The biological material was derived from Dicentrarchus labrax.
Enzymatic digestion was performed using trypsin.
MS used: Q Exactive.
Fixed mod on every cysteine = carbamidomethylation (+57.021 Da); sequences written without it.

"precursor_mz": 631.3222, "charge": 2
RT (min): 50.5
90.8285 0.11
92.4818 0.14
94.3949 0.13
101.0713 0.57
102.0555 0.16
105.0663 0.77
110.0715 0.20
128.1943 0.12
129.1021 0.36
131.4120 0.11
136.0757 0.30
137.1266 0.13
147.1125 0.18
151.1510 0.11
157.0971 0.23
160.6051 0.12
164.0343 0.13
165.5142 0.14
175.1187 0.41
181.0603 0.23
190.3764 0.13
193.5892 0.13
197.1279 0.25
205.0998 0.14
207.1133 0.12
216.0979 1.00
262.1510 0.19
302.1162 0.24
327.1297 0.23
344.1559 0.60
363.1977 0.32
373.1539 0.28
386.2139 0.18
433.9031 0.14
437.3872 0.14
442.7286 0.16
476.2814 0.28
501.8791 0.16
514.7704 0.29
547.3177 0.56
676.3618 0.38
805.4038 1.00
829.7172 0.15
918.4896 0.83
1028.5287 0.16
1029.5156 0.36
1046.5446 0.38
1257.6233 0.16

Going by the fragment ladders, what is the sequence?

Precursor at m/z 631.3222 and 2+, hence neutral mass 1260.630 Da.

Start at 19.018 (water plus a proton) and follow the y series from the C-terminus:
y1 175.1187: +156.1009 = R
y2 262.1510: +87.0323 = S
y3 363.1977: +101.0467 = T
y4 476.2814: +113.0837 = L/I
y5 547.3177: +71.0363 = A
y6 676.3618: +129.0441 = E
y7 805.4038: +129.0420 = E
y8 918.4896: +113.0858 = L/I
y9 1046.5446: +128.0550 = Q
Whole peptide (MH+) minus the last y ion: 215.09 = perhaps N + T, or Q + S (order unknown)

b-ion ladder, read starting at the N-terminus, from a single proton (1.007):
b2 216.0979: +215.0906 = perhaps N + T, or Q + S (order unknown)
b3 344.1559: +128.0580 = Q

The steps fix {215.0906}QLEEALTSR, where a mass stands for residues that they leave open. L stands for leucine or isoleucine, which have the same mass.

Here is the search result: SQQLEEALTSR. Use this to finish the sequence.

215.0906 = SQ (calculated 215.091)
Its calculated mass is 1260.631 Da, and the precursor gives 1260.630.

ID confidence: confident, 99%
Identified fragments:
y7 805.4038
b2 216.0979
y8 918.4896
b3 344.1559
imm. Q 101.0713
y5 547.3177
y1 175.1187
y9 1046.5446
y6 676.3618
y9-NH3 1029.5156
y3 363.1977
y9-H2O^2 514.7704
y4 476.2814
b3-NH3 327.1297
y2 262.1510
y9-H2O 1028.5287
imm. E 102.0555